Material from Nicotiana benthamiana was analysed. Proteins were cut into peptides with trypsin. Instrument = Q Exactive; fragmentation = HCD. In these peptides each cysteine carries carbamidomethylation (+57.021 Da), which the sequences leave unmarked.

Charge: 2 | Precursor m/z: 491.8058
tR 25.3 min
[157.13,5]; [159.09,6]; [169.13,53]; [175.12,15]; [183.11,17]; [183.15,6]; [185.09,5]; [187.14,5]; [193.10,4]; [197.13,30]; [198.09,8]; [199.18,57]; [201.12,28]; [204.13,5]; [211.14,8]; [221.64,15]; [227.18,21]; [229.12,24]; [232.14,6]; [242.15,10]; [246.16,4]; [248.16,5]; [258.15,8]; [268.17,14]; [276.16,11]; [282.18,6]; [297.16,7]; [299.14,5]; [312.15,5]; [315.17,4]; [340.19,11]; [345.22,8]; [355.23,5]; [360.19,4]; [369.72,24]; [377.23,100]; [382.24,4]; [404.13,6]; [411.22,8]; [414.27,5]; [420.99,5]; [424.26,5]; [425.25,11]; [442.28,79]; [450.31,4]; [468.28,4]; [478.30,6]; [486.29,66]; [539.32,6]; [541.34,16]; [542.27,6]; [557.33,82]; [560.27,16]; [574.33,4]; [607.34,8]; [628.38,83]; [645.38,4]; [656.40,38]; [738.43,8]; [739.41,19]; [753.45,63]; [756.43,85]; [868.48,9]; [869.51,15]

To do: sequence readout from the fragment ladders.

The precursor ion (m/z 491.8058, charge 2+) has a neutral mass of 981.597 Da.

Take water plus a proton (19.018) as the start and read the y series from the C-terminus:
y1 175.12: +156.10 = R
y2 232.14: +57.02 = G
y3 345.22: +113.08 = L/I
y4 442.28: +97.06 = P
y6 628.38: +186.10 = a gap consistent with S + V
y7 756.43: +128.05 = Q
y8 869.51: +113.08 = L/I
What remains between the final y ion and the whole peptide (MH+)? 113.09 = L/I

Beginning at a proton (1.007), read the b ions from the N-terminus:
b2 227.18: +226.17 = maybe L/I + L/I
b3 355.23: +128.05 = Q

Combined: LLQ{186.10}PLGR. These steps give only the mass of each gap. L stands for leucine or isoleucine, which have the same mass.

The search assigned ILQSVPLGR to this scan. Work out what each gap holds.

SV weighs 186.100, for the gap of 186.10.
Total: 981.597 Da calculated, 981.597 Da from the precursor.

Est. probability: 99%
Labelled peaks: 175.12 y1, 199.18 a2, 221.64 y4^2+, 227.18 b2, 232.14 y2, 268.17 PLG internal, 297.16 QSV-H2O internal, 315.17 QSV internal, 345.22 y3, 355.23 b3, 369.72 y7-H2O^2+, 425.25 y4-NH3, 442.28 y4, 628.38 y6, 738.43 y7-H2O, 739.41 y7-NH3, 756.43 y7, 869.51 y8
Likely co-fragmented peptide: IDPVAPLEK (2+), giving 229.12 b2, 276.16 y2, 486.29 y4, 557.33 y5, 656.40 y6, 753.45 y7, 868.48 y8